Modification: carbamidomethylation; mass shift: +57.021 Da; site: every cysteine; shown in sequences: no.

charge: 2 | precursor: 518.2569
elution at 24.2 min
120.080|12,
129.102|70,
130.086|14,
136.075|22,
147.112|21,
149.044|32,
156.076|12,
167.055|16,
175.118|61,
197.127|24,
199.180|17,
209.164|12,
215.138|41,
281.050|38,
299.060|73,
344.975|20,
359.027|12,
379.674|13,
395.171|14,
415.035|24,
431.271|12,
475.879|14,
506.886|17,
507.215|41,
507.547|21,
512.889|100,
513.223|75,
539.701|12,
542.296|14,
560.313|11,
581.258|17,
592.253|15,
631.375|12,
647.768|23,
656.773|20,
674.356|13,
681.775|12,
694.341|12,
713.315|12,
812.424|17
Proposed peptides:
1. VNQITMSDK	fairly confident
Mods: none
Elemental formula: C42H74N12O16S
Monoisotopic mass: 1034.5066 Da
Explained intensity: 13%
Cleavages seen: 3 of 8
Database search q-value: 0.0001
Source protein: Nebulin (Neb, A0A571BF58)
Organism: Mus musculus
Neutral mass: 1034.499 Da
Stretches of unproven order: V1-Q3, T5-D8
Peak labels: {"y1-18": 129.10, "y1-17": 130.09, "y1": 147.11, "y5": 581.26, "y6": 694.34}

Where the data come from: Sample species: Mus musculus. Sample conditions: strain: C57BL/6J; material: quadriceps muscle; extract: multiplexed kinase inhibitor bead enrichment. Digestion enzyme: trypsin. Instrument: Q Exactive HF, HCD.